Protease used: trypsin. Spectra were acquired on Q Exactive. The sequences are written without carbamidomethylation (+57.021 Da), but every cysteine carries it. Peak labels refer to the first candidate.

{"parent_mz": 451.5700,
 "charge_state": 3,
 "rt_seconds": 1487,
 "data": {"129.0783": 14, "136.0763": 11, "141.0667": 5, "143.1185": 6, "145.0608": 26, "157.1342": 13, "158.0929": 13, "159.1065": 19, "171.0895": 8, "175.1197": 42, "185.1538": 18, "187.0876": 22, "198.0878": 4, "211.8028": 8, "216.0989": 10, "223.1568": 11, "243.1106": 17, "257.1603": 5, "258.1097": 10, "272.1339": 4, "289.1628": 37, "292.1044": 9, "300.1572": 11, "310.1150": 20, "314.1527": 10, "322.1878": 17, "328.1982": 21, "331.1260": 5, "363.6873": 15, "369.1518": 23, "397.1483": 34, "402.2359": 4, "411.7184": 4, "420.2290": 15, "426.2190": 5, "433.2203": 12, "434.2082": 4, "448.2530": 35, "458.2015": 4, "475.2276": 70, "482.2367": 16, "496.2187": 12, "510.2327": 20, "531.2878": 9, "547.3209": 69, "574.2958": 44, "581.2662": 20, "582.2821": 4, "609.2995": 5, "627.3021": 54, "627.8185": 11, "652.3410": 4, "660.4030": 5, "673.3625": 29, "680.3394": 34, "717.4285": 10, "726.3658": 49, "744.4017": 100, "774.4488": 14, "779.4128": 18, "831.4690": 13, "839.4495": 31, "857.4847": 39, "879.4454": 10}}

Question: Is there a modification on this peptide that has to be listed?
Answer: Nope.

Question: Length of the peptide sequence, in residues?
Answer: 13 residues.

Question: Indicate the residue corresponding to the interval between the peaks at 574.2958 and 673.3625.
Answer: That is a gap of 99.0667, so it matches valine (V) (residue mass 99.0684).

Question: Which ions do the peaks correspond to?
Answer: 158.0929 y(1)-NH3, 175.1197 y(1), 272.1339 y(2)-NH3, 289.1628 y(2), 310.1150 GDH internal, 322.1878 HIA internal, 397.1483 SGDH internal, 458.2015 y(4)-NH3, 475.2276 y(4), 496.2187 b(5), 574.2958 y(5), 609.2995 b(6), 652.3410 a(7), 673.3625 y(6), 680.3394 b(7), 744.4017 y(7), 779.4128 b(8), 857.4847 y(8)

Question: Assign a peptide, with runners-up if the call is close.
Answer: VSGDHIAVVGENR (99%)

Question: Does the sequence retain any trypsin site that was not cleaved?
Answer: No missed sites.

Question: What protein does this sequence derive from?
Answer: DNA topoisomerase 4 subunit A (parC, Q57DZ5), residues 676 to 688.